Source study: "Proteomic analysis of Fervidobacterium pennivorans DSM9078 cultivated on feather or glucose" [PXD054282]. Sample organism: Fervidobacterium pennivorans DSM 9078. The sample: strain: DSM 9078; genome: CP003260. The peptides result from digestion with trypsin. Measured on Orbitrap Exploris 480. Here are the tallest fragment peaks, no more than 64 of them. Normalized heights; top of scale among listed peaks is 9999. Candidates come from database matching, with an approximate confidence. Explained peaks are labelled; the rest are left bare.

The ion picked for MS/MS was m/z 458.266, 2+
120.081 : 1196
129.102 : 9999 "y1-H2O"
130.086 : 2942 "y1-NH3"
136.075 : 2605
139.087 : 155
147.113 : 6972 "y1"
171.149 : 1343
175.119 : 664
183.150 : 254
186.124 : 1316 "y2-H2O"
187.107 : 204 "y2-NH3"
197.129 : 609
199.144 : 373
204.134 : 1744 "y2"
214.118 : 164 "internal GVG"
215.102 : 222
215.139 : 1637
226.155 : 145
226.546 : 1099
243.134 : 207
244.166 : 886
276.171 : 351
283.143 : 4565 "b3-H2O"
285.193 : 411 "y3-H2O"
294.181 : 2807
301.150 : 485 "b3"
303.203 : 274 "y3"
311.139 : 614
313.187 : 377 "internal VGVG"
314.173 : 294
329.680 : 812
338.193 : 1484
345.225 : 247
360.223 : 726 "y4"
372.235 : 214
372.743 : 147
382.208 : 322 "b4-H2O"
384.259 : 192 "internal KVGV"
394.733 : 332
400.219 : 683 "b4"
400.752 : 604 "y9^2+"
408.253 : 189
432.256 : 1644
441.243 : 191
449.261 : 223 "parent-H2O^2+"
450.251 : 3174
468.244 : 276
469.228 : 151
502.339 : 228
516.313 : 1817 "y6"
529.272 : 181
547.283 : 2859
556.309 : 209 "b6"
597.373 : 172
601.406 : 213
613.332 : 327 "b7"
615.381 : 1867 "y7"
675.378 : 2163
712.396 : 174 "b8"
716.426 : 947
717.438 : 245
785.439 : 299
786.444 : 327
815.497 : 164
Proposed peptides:
* DGKVGVGVGK (confidence 99%)
PTMs: none
Chemical formula: C39H70N12O13
Calculated mass: 914.5185 Da
Share of listed intensity explained: 53%
Cleavages seen: 7 of 9
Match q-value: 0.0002
Protein: Small ribosomal subunit protein uS5 (rpsE, H9UD80)
Position in protein: 47-56
Protein's organism: Fervidobacterium pennivorans
Measured neutral mass: 914.517 Da
Residues the ladder does not order: G2-K3, G5-V6